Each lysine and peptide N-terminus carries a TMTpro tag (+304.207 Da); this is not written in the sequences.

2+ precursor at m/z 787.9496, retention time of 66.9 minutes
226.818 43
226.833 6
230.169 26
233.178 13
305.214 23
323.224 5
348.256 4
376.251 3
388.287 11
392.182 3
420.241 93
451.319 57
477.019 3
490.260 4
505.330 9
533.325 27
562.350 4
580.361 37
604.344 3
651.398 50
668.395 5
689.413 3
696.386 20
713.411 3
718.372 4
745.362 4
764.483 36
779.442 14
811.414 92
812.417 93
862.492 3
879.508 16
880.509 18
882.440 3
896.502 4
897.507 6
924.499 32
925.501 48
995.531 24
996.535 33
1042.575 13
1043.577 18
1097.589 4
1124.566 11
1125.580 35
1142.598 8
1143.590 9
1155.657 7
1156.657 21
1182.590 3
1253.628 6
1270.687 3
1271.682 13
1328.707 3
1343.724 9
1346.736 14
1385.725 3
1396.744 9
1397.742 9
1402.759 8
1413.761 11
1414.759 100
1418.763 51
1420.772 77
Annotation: 451.319: y1 +K, 580.361: y2 +E, 651.398: y3 +A, 764.483: y4 +I, 879.508: y5 +D, 1042.575: y6 +Y, 1155.657: y7 +I, 420.241: b1 +D, 533.325: b2 +I, 696.386: b3 +Y, 811.414: b4 +D, 924.499: b5 +I, 995.531: b6 +A, 562.350: y2-H2O, 505.330: a2, 668.395: a3, 896.502: a5, 779.442: precursor-NH3++, 392.182: int IYD, 305.214: tag ion, 812.417: b4 iso1, 880.509: y5 iso1
Proposed peptide: DIYDIAEK
Confidence: 99%
Elemental formula: C59[13C]14H117N11[15N]4O22 | Explained intensity: 51% | Bonds covered: 7 of 7 | Precursor neutral mass: 1573.885 Da | Residues the ladder does not order: none

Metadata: Cleavage enzyme: trypsin. Data acquired on Orbitrap Fusion Lumos.